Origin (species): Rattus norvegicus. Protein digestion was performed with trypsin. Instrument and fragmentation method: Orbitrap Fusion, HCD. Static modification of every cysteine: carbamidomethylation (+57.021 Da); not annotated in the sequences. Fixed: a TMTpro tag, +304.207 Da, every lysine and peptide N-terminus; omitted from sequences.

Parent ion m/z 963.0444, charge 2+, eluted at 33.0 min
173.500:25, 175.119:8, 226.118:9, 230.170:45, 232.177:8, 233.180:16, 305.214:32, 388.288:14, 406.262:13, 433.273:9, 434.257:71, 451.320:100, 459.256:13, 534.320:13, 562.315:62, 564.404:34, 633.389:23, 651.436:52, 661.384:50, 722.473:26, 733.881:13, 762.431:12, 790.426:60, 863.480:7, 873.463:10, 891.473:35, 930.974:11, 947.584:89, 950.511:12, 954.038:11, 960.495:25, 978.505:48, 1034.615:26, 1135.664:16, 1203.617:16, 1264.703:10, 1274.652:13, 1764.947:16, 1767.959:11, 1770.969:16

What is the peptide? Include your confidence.
EQVETSPQASLK, 0.99

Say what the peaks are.
PQ internal 226.118, intact tag 305.214, a1 406.262, b1 434.257, y1 451.320, a2 534.320, b2 562.315, y2 564.404, a3 633.389, y3 651.436, b3 661.384, y4 722.473, a4 762.431, b4 790.426, a5 863.480, b5-H2O 873.463, b5 891.473, y6 947.584, a6 950.511, precursor-H2O^2+ 954.038, b6-H2O 960.495, b6 978.505, y7 1034.615, y8 1135.664, b8 1203.617, y9 1264.703, b9 1274.652

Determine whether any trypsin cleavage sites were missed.
None present.